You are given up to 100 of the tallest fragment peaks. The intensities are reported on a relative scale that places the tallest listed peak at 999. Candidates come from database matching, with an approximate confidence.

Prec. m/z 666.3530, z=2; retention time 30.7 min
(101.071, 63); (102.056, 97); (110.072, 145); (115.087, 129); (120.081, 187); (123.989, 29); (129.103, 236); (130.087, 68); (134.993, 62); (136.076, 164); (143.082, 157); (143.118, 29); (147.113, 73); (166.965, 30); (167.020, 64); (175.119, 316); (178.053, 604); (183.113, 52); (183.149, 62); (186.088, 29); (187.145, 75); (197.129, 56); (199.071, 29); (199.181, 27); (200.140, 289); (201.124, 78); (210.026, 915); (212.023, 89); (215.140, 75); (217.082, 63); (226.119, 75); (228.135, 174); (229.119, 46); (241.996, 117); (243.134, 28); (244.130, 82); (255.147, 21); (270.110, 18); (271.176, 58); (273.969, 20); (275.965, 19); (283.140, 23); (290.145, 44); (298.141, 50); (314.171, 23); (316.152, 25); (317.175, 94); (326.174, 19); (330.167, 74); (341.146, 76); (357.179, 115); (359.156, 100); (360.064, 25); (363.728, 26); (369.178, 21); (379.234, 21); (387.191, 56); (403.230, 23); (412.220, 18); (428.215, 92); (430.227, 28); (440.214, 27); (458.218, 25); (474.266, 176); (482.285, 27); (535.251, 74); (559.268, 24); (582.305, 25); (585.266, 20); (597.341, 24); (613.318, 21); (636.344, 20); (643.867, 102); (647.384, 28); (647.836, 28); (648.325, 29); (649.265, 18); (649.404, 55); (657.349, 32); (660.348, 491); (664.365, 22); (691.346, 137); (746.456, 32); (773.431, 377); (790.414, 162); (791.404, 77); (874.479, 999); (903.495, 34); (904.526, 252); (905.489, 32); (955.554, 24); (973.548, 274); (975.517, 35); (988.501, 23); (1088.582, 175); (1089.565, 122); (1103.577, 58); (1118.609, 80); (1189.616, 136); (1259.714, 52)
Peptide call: AATDVTLWAIDR
P(correct): 99%
Competing matches: none found
Formula: C59H94N16O19
Protein match: cAMPdependent protein kinase type I-alpha regulatory subunit, putative (ACA1_310810, L8GTK4)
Location: 295-306
Species: Acanthamoeba castellanii
Interpreted peaks: {"a2": 115.09, "b2": 143.08, "y1": 175.12, "b3-H2O": 226.12, "b3": 244.13, "y2": 290.15, "TDV-H2O internal": 298.14, "TDV internal": 316.15, "b4-H2O": 341.15, "b4": 359.16, "y3": 403.23, "a5": 430.23, "b5-H2O": 440.21, "b5": 458.22, "y4": 474.27, "b6": 559.27, "p-H2O^2": 657.35, "y5": 660.35, "y6": 773.43, "y7": 874.48, "y8": 973.55, "y9": 1088.58, "y10": 1189.62}

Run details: The sample analysed here came from Acanthamoeba castellanii str. Neff. The sample: strain: Neff; material: purified mature cyst walls. Protease used: trypsin.